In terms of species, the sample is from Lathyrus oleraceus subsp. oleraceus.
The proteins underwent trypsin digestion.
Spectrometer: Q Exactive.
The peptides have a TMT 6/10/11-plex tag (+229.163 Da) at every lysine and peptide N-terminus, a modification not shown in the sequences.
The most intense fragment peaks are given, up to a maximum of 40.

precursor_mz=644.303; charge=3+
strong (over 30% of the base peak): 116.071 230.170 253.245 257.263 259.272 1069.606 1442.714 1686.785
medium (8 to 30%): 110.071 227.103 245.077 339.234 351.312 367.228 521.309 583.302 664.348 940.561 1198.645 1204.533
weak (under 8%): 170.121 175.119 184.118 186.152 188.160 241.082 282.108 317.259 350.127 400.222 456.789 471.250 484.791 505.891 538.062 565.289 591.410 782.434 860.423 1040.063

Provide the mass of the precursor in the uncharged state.
Evaluating 3 × (m/z − 1.00728) gives 1929.887 Da.

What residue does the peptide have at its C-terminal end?
Proline, symbol P.

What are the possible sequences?
HSEKEEEDEDEP
P(correct): 99%

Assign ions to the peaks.
immonium H 110.071
y(1) 116.071
b(1)^2 184.118
y(2)-H2O 227.103
cleaved tag 230.170
internal ED 245.077
a(1) 339.234
b(1) 367.228
b(3)-H2O 565.289
b(3) 583.302
b(7)^2 664.348
b(4) 940.561
b(5) 1069.606
b(6) 1198.645
b(8) 1442.714
b(10) 1686.785

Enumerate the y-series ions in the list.
y1.

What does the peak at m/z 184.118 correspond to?
Peak m/z 184.118 -> b(1)^2: the first residue (H), charge 2+.

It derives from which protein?
Legumin B (LEGB, P14594, Pisum sativum), residues 100 to 111 (other genes whose proteins hold it: 2).